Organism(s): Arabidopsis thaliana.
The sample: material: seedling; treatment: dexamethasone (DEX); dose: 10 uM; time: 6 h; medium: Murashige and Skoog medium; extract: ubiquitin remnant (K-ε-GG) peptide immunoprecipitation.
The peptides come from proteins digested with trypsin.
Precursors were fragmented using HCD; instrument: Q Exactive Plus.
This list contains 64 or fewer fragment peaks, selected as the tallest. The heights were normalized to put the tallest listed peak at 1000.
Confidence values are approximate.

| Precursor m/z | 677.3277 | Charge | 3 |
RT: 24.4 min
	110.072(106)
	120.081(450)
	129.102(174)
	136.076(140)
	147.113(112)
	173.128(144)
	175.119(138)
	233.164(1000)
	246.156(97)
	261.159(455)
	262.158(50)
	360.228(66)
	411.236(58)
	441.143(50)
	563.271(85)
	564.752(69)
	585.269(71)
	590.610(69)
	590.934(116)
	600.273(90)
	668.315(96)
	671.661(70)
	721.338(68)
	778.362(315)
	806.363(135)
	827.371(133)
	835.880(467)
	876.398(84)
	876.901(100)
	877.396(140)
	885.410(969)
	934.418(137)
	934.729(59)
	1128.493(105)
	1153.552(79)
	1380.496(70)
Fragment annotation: y1 +R = 175.119; y2 +A = 246.156; y5 +TSE = 563.271; y7 +EN = 806.363; y8 +Q = 934.418; y10 +GH = 1128.493; y10 2+ = 564.752; y11 2+ +A = 600.273; y12 2+ +K[+114.0429] = 721.338; y13 2+ +N = 778.362; y14 2+ +D = 835.880; y15 2+ +V = 885.410; y15 3+ = 590.610; b2 +FI = 261.159; b3 +V = 360.228; y14-NH3 2+ = 827.371; y15-H2O 2+ = 876.398; y15-NH3 2+ = 876.901; a2 = 233.164; H immonium = 110.072; F immonium = 120.081; y15-NH3 2+ 13C = 877.396
Top candidate: FIVDNK[+114.0429]AGHQENTSEAR
Certainty: high
Not ruled out: none found
Modified residues: a diglycine remnant of ubiquitin on K6
Formula: C84H132N28O31
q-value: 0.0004